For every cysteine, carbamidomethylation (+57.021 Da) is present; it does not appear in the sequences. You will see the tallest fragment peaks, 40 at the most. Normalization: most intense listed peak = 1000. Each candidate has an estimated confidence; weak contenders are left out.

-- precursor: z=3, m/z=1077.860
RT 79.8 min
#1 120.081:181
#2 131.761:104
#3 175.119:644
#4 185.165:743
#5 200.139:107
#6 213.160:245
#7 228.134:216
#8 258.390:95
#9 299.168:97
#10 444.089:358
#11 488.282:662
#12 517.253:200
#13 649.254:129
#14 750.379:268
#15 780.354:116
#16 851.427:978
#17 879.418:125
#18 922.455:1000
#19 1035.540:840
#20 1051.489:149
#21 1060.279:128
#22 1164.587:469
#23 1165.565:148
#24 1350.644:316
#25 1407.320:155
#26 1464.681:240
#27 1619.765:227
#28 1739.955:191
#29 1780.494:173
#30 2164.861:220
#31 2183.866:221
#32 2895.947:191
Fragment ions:
imm. F 120.081
y1 175.119
a2 185.165
int LN-CO 200.139
b2 213.160
int LN 228.134
int ALN 299.168
y4 488.282
y6 750.379
b7 780.354
y7 851.427
b8 879.418
y8 922.455
y9 1035.540
b10 1051.489
b11 1164.587
y12 1350.644
y13 1464.681
Peptide: VIFDM(ox)TGVTALNIASAM(ox)NGEELATFDELAR
Posterior probability: 90%
Modifications: oxidation on M5 and oxidation on M17
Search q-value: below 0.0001
Protein: Chemotaxis protein CheX (cheX, A0A0B7GUY3)
Protein positions: 56-85
Residues whose order the peaks leave open: V1-I2, F3-G7, T9-A10, N12-M17, G19-E21, F25-D26, E27-A29

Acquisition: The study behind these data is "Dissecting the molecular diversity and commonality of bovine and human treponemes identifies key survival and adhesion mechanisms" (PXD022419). The sample: material: cell pellet. Proteolysis was carried out with trypsin. The measurements were made on Q Exactive.